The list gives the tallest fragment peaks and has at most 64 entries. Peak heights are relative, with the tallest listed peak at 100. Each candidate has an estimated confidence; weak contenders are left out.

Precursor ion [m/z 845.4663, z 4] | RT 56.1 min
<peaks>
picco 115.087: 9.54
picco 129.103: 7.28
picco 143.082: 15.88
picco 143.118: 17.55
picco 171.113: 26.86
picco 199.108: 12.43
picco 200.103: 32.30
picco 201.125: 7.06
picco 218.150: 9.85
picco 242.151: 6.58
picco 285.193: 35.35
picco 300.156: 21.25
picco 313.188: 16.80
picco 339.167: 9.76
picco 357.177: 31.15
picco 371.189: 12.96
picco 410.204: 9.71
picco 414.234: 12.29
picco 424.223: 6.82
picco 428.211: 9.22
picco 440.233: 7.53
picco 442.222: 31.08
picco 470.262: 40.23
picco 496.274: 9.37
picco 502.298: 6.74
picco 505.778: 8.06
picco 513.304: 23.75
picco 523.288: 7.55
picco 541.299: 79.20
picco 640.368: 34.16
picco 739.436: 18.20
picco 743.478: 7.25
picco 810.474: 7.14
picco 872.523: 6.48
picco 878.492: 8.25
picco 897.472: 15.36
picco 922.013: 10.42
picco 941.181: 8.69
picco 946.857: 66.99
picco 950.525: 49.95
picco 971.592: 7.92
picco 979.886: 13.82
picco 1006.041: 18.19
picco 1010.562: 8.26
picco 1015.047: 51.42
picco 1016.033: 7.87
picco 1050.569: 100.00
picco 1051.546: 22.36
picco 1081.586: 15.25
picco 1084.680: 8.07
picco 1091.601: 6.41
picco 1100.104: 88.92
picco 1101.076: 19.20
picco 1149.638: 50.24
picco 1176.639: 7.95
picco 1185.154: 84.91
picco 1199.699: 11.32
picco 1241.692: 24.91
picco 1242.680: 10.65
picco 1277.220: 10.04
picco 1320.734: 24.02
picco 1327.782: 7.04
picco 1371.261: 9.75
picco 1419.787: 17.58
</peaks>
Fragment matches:
m/z 1050.569: y(20)^2
m/z 1100.104: y(21)^2
m/z 1185.154: y(23)^2
m/z 541.299: b(6)
m/z 946.857: y(28)^3
m/z 1015.047: y(19)^2
m/z 1149.638: y(22)^2
m/z 950.525: y(18)^2
m/z 470.262: PTSAI internal
m/z 285.193: a(4)
m/z 200.103: b(3)
m/z 357.177: PTSA internal
m/z 171.113: GL internal
m/z 1241.692: y(24)^2
m/z 1320.734: y(26)^2
m/z 513.304: a(6)
m/z 300.156: GLE internal
m/z 1006.041: y(19)-H2O^2
m/z 1419.787: y(28)^2
m/z 143.118: GL-CO internal
m/z 313.188: b(4)
m/z 143.082: b(2)
m/z 897.472: b(10)
m/z 1081.586: b(12)
m/z 979.886: y(29)^3
m/z 199.108: PT internal
m/z 1199.699: y(11)
m/z 922.013: y(17)^2
m/z 1277.220: y(25)^2
m/z 218.150: y(2)
m/z 1371.261: y(27)^2
m/z 115.087: a(2)
m/z 1010.562: b(11)
m/z 878.492: y(16)^2
m/z 1084.680: y(10)
m/z 1176.639: y(23)-NH3^2
m/z 971.592: y(9)
m/z 523.288: b(6)-H2O
m/z 743.478: y(7)
m/z 201.125: y(2)-NH3
m/z 1327.782: y(12)
m/z 424.223: b(5)-H2O
m/z 502.298: y(5)
m/z 242.151: AGL internal
m/z 872.523: y(8)
m/z 1091.601: y(21)-NH3^2
Possible sequences:
- AAGLEVPTSAIAVVAEGSADELKDLVEKLNGLKA | 99%
Mods: none; Theoretical neutral mass: 3377.8294 Da; Bonds covered: 25 of 33; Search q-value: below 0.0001; Source protein: Large ribosomal subunit protein eL8 (rpl7ae, P62426); Residues: 84-117; Precursor neutral mass: 3377.836 Da; Order not shown by the fragments: A19-L22, K28-L29, N30-L32, K33-A34

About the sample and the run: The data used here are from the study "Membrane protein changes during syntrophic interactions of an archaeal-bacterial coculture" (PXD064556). Species in the dataset: Nitratidesulfovibrio vulgaris str. Hildenborough and Methanococcus maripaludis S2. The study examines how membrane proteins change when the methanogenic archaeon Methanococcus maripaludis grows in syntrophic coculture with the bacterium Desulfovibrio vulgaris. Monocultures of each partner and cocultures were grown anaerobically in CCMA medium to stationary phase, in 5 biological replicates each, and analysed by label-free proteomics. Sample conditions: treatment: monoculture; material: whole cells; medium: CCMA medium, anaerobic, 37 °C; time: stationary phase. Peptides were produced with trypsin as the protease. Instrument = Orbitrap Exploris 480; fragmentation = HCD.